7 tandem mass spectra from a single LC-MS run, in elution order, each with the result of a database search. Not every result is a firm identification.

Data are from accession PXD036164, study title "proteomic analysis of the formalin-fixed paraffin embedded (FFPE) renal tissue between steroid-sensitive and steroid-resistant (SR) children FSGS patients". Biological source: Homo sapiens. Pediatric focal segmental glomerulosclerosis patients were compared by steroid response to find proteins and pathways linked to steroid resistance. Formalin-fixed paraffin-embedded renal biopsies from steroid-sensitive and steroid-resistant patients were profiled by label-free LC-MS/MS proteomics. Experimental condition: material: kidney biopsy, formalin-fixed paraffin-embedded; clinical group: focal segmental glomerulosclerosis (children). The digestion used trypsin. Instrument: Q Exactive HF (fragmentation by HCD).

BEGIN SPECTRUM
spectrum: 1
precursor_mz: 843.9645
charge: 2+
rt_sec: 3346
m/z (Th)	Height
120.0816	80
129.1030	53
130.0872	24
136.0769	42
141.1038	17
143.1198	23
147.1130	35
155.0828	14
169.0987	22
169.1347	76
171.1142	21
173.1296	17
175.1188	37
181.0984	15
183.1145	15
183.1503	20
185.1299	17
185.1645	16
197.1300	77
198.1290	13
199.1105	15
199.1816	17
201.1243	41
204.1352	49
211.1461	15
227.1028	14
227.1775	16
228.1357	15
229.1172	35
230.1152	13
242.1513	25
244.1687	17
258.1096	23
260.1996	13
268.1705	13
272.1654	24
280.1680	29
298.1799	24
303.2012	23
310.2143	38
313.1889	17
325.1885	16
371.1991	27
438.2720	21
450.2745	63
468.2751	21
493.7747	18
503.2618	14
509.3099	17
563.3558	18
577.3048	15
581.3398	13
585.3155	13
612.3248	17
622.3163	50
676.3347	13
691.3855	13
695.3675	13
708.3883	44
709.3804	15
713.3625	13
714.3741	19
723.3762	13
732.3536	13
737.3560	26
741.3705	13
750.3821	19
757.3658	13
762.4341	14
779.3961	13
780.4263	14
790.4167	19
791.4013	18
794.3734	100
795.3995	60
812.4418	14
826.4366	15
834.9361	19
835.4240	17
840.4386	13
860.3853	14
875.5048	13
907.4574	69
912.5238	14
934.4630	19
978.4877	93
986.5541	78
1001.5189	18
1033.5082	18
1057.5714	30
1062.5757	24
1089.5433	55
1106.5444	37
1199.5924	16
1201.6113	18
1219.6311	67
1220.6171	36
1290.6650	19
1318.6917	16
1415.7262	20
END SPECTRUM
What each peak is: 794.3734 is y(7), 978.4877 is y(9), 120.0816 is imm. F, 907.4574 is y(8), 1219.6311 is y(11), 450.2745 is y(3), 622.3163 is y(5), 204.1352 is y(1), 708.3883 is y(13)++, 310.2143 is internal-PVL, 1106.5444 is y(10), 1220.6171 is b(13)-NH3, 737.3560 is y(6), 242.1513 is internal-ALG, 272.1654 is b(3), 303.2012 is y(2), 143.1198 is a(2), 438.2720 is internal-PVLQ, 171.1142 is b(2), 468.2751 is b(5), 1415.7262 is y(13), 834.9361 is precursor-H2O++, 750.3821 is y(14)-NH3++, 1201.6113 is y(11)-H2O, 563.3558 is b(6)-H2O, 313.1889 is internal-LQA, 244.1687 is a(3), 509.3099 is internal-PVLQA, 1318.6917 is y(12)
Candidate: LGTPVLQALGDGDFVK[Carbamidomethyl]
Estimated confidence: outside chance, 15%
Next best: LGTPVLQALGDGD[Carbamidomethyl]FVK (outside chance, 10%)
Positional isomers that this scan does not fully resolve.

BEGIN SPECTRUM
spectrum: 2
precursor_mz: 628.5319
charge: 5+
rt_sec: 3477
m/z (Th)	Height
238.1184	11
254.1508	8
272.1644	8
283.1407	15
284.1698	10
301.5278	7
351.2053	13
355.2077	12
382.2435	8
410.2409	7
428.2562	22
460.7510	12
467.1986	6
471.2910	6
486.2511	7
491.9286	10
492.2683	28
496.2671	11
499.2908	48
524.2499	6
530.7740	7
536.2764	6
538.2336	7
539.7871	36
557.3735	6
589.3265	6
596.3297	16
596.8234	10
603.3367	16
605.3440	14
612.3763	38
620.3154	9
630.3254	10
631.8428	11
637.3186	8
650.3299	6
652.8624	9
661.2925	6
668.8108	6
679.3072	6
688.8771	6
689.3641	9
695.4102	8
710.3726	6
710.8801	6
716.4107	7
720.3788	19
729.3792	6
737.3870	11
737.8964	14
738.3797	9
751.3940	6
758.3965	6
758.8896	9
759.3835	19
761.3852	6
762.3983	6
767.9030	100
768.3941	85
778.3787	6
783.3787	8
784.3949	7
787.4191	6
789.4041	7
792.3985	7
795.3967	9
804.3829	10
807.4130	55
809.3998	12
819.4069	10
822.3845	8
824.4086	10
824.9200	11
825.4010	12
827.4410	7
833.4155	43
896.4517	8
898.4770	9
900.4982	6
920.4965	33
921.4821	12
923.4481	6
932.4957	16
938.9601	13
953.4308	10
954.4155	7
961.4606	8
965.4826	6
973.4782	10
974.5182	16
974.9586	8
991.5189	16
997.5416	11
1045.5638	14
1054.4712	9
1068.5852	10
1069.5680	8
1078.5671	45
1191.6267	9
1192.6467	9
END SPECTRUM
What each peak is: 767.9030 is b(15)++, 807.4130 is y(7), 499.2908 is b(5), 1078.5671 is y(10), 833.4155 is b(16)++, 612.3763 is b(6), 539.7871 is y(10)++, 920.4965 is y(8), 492.2683 is y(4), 428.2562 is b(4), 759.3835 is b(15)-NH3++, 720.3788 is y(6), 974.5182 is y(9)-NH3, 991.5189 is y(9), 596.3297 is y(11)++, 603.3367 is b(12)++, 283.1407 is internal-PNA, 605.3440 is y(5), 938.9601 is b(18)++, 355.2077 is y(3), 460.7510 is y(8)++, 809.3998 is y(23)+++, 737.3870 is y(14)++, 631.8428 is y(12)++, 824.9200 is b(16)-NH3++, 496.2671 is y(9)++, 284.1698 is y(2), 1068.5852 is b(11), 491.9286 is y(14)+++, 824.4086 is b(16)-H2O++, 1191.6267 is y(11), 652.8624 is b(13)++, 758.8896 is b(15)-H2O++, 695.4102 is b(7)-H2O, 530.7740 is y(10)-H2O++, 789.4041 is y(7)-H2O, 410.2409 is b(4)-H2O, 710.8801 is b(14)++ M+1, 471.2910 is a(5), 688.8771 is y(13)++, 710.3726 is b(14)++, 965.4826 is b(19)-H2O++
Candidate: K[Methyl]VADALTNAVAHVDDMPNALSALSDLHAHK
Estimated confidence: favoured, 65%
Next best: KVAD[Methyl]ALTNAVAHVDDMPNALSALSDLHAHK (outside chance, 20%)
Positional isomers that this scan does not fully resolve.

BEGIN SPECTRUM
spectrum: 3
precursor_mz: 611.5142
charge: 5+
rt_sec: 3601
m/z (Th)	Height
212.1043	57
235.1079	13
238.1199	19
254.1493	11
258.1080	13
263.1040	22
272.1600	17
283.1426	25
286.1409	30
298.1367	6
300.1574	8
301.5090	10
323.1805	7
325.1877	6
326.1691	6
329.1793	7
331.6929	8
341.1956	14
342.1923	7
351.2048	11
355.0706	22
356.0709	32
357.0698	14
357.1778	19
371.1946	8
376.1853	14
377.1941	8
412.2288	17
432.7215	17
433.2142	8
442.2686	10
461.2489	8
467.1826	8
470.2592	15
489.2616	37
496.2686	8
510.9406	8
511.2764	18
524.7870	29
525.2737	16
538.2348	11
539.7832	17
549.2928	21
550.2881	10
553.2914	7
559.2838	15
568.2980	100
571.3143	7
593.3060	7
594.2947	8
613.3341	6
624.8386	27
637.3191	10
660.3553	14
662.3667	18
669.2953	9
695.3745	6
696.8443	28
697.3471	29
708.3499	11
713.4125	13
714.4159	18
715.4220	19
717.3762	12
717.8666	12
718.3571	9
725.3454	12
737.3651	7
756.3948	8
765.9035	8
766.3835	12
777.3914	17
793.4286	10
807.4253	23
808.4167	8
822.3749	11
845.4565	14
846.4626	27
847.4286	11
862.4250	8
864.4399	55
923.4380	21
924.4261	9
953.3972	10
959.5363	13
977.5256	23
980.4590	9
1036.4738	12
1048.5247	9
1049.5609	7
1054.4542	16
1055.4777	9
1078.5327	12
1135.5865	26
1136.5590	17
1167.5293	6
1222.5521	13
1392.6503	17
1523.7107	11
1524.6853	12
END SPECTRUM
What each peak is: 568.2980 is y(10)++, 864.4399 is y(7), 489.2616 is y(8)++, 286.1409 is b(3), 524.7870 is y(9)++, 697.3471 is b(14)++ M+1, 696.8443 is b(14)++, 624.8386 is y(11)++, 1135.5865 is y(10), 283.1426 is internal-PNA, 977.5256 is y(8), 549.2928 is y(4), 357.1778 is b(4), 662.3667 is y(5), 272.1600 is internal-ALS, 777.3914 is y(6), 1392.6503 is b(14), 432.7215 is y(7)++, 412.2288 is y(3), 470.2592 is b(5), 559.2838 is y(10)-H2O++, 660.3553 is y(12)++, 341.1956 is y(2), 258.1080 is internal-ADA, 717.3762 is y(13)++, 254.1493 is internal-ALS-H2O, 1523.7107 is b(15), 442.2686 is a(5), 371.1946 is internal-ADAL, 510.9406 is y(14)+++, 765.9035 is y(14)++, 331.6929 is y(5)++, 756.3948 is b(8), 300.1574 is internal-DAL, 571.3143 is b(6), 323.1805 is y(5)-NH3++, 553.2914 is b(6)-H2O
Candidate: VADALTNAVAHVDDMPNALSALSDLHAH[Carbamidomethyl]K
Estimated confidence: favoured, 75%

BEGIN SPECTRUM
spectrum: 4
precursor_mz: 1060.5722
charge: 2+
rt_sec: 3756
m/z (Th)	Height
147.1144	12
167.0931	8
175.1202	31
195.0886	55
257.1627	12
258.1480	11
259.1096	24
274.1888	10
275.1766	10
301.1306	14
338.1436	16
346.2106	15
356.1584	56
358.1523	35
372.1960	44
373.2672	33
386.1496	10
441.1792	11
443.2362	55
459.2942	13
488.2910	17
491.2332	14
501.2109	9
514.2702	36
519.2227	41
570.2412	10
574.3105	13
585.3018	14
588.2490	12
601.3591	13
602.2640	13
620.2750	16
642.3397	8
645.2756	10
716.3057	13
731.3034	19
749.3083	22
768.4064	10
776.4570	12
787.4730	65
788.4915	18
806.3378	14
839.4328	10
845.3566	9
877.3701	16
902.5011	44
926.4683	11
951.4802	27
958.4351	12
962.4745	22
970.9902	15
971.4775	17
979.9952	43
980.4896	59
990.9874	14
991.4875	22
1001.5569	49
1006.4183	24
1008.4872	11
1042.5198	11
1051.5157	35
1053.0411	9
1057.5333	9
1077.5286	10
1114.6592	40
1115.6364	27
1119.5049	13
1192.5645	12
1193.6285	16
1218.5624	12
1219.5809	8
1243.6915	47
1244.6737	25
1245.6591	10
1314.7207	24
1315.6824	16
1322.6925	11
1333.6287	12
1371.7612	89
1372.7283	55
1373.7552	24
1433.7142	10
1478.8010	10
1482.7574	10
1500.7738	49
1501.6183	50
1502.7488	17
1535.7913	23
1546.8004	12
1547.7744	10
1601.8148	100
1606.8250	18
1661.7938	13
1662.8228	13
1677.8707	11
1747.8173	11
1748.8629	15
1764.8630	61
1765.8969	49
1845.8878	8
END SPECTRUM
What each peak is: 443.2362 is b(4), 372.1960 is b(3), 514.2702 is b(5), 259.1096 is b(2), 1535.7913 is y(14), 1606.8250 is y(15), 346.2106 is y(3), 585.3018 is b(6), 459.2942 is y(4), 574.3105 is y(5), 1546.8004 is b(15), 147.1144 is y(1), 1192.5645 is b(12), 1677.8707 is y(16), 1322.6925 is y(11), 258.1480 is y(2)-NH3, 839.4328 is y(16)++, 1433.7142 is b(14), 275.1766 is y(2), 1478.8010 is y(13), 768.4064 is y(14)++, 642.3397 is b(7)
Candidate: [Formyl]-MVLAAAGGVEHQQLLDLAQK
Estimated confidence: probable, 90%

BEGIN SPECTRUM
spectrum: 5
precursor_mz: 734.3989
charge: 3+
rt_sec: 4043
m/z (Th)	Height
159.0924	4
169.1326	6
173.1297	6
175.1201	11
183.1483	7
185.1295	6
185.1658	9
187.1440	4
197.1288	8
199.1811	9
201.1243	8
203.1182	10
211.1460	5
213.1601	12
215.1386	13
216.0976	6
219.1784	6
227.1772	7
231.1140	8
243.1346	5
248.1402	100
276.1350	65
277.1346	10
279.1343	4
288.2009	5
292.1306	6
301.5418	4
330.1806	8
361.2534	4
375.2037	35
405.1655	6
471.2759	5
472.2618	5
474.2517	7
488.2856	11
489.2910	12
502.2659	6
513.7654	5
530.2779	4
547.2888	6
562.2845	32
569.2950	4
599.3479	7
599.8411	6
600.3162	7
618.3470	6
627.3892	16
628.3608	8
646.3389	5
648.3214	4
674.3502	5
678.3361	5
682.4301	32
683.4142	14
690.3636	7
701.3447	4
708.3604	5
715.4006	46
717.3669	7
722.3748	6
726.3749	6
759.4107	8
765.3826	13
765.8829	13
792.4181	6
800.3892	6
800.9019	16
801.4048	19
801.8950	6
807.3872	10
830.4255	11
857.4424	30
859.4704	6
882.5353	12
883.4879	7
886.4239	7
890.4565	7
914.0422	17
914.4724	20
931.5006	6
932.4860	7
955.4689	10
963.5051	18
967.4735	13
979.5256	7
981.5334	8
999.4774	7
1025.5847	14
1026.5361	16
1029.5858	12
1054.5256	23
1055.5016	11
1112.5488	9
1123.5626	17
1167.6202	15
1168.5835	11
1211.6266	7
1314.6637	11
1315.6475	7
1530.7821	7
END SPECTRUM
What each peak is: 248.1402 is a(2), 276.1350 is b(2), 715.4006 is y(6), 375.2037 is b(3), 857.4424 is y(15)++, 1054.5256 is y(9), 801.4048 is y(14)++ M+1, 963.5051 is y(17)++, 800.9019 is y(14)++, 1167.6202 is y(10), 967.4735 is y(8), 765.8829 is y(13)++ M+1, 765.3826 is y(13)++, 830.4255 is y(7), 488.2856 is b(4), 1314.6637 is y(11), 618.3470 is y(5), 792.4181 is b(14)++, 569.2950 is internal-PEQLT
Candidate: [Carbamidomethyl]-AFVILASQFLSHDPEQLTK
Estimated confidence: favoured, 70%

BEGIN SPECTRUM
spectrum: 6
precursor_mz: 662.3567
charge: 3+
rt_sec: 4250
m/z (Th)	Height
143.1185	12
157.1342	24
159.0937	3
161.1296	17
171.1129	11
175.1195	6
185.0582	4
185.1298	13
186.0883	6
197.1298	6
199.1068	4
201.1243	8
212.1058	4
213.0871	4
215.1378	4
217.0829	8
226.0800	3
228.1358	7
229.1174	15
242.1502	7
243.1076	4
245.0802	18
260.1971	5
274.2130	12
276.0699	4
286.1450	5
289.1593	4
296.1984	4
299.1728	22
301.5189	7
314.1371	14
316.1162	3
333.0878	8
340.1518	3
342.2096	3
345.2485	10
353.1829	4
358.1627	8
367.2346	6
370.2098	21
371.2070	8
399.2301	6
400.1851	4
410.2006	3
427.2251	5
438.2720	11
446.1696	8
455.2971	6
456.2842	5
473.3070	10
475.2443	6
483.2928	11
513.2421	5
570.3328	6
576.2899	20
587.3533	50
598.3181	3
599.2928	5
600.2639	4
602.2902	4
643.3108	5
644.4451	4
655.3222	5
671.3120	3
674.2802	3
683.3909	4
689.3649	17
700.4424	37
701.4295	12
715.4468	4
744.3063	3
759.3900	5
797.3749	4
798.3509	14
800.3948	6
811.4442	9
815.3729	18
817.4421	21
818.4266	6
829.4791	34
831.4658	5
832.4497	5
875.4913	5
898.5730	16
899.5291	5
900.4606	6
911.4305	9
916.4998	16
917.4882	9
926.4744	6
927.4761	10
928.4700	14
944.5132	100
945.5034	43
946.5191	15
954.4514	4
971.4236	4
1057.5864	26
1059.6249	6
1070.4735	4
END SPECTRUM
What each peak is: -
Candidate: no peptide assigned

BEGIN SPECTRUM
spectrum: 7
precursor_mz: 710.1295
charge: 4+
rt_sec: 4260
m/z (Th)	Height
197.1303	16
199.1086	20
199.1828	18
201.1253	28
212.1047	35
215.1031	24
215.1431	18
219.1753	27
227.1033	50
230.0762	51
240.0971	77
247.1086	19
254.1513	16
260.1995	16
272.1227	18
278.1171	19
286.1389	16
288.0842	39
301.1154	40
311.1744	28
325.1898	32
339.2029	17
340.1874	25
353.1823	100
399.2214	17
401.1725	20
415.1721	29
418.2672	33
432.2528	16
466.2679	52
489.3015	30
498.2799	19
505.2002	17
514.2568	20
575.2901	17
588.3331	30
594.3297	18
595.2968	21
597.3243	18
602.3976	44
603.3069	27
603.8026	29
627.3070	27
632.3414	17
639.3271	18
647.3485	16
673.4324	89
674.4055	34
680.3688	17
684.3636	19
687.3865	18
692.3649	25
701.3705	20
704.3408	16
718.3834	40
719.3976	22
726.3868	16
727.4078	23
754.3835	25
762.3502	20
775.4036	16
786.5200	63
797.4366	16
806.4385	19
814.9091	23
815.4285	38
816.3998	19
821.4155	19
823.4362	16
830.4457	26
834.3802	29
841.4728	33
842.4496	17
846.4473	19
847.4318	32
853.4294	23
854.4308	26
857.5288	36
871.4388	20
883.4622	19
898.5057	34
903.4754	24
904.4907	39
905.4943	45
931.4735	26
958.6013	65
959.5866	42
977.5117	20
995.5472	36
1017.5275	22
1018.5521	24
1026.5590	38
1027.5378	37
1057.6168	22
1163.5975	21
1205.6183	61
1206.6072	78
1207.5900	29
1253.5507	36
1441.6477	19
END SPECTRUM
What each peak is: 673.4324 is y(7), 958.6013 is y(10), 786.5200 is y(8), 230.0762 is b(2), 602.3976 is y(6), 301.1154 is b(3), 857.5288 is y(9), 1253.5507 is b(11), 418.2672 is y(4), 489.3015 is y(5), 834.3802 is b(15)++, 201.1253 is y(4)-NH3++, 340.1874 is internal-PEI, 1441.6477 is b(13), 846.4473 is y(24)+++, 286.1389 is internal-TSP, 260.1995 is y(2)
Candidate: NDANPETH[Carbamidomethyl]AFVTSPEIVTALAIAGTLK
Estimated confidence: favoured, 65%
Next best: NDANPE[Carbamidomethyl]THAFVTSPEIVTALAIAGTLK (outside chance, 5%)
Positional isomers that this scan does not fully resolve.